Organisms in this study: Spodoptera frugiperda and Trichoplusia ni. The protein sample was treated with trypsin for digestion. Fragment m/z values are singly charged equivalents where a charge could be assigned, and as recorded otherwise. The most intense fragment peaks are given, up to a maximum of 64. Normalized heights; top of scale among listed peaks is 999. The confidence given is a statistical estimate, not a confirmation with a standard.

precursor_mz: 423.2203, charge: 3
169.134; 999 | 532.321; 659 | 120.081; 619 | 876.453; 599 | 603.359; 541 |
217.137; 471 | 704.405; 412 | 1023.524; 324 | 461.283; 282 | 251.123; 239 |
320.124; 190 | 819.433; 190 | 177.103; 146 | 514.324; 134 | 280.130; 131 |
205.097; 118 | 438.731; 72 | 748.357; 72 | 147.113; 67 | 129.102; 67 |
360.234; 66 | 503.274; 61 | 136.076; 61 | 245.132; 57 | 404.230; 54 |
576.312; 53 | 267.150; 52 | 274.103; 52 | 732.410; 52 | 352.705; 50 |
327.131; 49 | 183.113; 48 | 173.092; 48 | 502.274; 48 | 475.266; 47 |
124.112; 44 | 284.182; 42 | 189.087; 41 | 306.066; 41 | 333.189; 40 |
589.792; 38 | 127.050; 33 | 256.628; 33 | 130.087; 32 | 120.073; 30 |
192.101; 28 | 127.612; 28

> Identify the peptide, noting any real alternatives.
LMFGDTAATGRK
Certainty: 0.99

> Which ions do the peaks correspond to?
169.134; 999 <?> | 532.321; 659 <y5> | 120.081; 619 <immonium F> | 876.453; 599 <y9> | 603.359; 541 <y6> |
217.137; 471 <a2> | 704.405; 412 <y7> | 1023.524; 324 <y10> | 461.283; 282 <y4> | 251.123; 239 <?> |
320.124; 190 <int FGD> | 819.433; 190 <y8> | 177.103; 146 <int FG-CO> | 514.324; 134 <?> | 280.130; 131 <?> |
205.097; 118 <int FG> | 438.731; 72 <y9++> | 748.357; 72 <?> | 147.113; 67 <y1> | 129.102; 67 <y1-H2O> |
360.234; 66 <y3> | 503.274; 61 <?> | 136.076; 61 <?> | 245.132; 57 <b2> | 404.230; 54 <?> |
576.312; 53 <?> | 267.150; 52 <?> | 274.103; 52 <int GDT> | 732.410; 52 <?> | 352.705; 50 <y7++> |
327.131; 49 <?> | 183.113; 48 <?> | 173.092; 48 <int TA> | 502.274; 48 <?> | 475.266; 47 <?> |
124.112; 44 <?> | 284.182; 42 <?> | 189.087; 41 <?> | 306.066; 41 <?> | 333.189; 40 <?> |
589.792; 38 <?> | 127.050; 33 <?> | 256.628; 33 <?> | 130.087; 32 <y1-NH3> | 120.073; 30 <?> |
192.101; 28 <?> | 127.612; 28 <?>

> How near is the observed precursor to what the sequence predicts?
Calculated m/z 423.2203 implies an error of 0.0 ppm.